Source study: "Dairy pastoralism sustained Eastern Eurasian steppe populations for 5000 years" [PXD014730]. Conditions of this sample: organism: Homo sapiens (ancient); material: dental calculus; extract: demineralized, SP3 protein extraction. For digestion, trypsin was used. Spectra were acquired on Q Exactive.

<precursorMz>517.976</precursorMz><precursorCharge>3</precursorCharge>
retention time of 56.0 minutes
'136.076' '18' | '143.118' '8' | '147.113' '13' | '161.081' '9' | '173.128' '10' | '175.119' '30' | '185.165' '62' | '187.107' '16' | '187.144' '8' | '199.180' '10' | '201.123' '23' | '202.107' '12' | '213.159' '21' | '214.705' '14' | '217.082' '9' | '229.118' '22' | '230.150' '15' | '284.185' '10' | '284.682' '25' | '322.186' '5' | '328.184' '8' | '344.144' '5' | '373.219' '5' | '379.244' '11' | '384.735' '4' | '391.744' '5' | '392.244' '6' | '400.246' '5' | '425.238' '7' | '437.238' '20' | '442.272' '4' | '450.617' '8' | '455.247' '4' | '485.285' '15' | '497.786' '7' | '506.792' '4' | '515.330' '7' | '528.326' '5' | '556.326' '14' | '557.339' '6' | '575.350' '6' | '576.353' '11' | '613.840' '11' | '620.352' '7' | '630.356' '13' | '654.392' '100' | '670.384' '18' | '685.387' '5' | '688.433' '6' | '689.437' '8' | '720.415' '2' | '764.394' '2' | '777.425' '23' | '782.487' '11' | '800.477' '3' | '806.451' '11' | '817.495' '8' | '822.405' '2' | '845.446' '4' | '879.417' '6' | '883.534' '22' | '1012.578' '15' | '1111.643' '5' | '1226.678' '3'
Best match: LVIDVETKPAITPR
Certainty: confident
Next best: none found
Modifications: none; Formula: C70H122N18O21; Monoisotopic mass: 1550.9032 Da; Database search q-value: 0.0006; Neutral mass: 1550.906 Da; Residues whose order the peaks leave open: L1-V2, A10-I11, T12-P13
Labelled peaks:
mz,ion
175.119,y1
185.165,a2
201.123,int. ID-CO
213.159,b2
229.118,int. ID
230.150,int. TK
328.184,int. VID
344.144,int. DVE
373.219,y3
391.744,y7^2
442.272,y8^2
497.786,y9-H2O^2
506.792,y9^2
556.326,y10^2
557.339,y5
613.840,y11^2
654.392,y6
670.384,y12^2
782.487,y7
883.534,y8
1012.578,y9
1111.643,y10
1226.678,y11